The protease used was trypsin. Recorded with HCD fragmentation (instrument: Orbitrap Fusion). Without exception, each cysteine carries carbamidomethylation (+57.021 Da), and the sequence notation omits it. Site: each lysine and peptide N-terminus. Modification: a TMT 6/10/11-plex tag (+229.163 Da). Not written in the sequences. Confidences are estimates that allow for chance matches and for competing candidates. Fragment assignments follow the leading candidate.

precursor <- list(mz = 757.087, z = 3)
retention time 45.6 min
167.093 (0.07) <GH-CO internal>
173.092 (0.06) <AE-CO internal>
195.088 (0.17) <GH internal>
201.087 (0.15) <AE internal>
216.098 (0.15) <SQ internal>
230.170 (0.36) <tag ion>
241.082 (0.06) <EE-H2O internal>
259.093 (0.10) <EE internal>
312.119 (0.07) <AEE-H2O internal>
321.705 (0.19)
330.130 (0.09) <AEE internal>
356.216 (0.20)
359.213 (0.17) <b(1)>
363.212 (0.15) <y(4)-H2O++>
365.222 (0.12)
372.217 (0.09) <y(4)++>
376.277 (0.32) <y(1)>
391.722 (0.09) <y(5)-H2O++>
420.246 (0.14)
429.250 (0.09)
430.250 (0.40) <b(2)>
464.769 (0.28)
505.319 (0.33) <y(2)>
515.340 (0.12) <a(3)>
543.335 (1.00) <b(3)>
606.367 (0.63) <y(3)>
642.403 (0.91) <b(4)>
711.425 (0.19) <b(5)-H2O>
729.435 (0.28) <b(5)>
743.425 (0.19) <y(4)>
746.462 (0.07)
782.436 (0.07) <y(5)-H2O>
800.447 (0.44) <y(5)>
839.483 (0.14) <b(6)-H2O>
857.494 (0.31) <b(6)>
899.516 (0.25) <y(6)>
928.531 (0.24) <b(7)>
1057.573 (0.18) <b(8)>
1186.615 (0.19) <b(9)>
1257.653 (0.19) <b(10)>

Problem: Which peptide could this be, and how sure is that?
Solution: EAIVSQAEEAIVGHTEK [0.99]

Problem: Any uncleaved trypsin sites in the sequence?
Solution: Count: 0.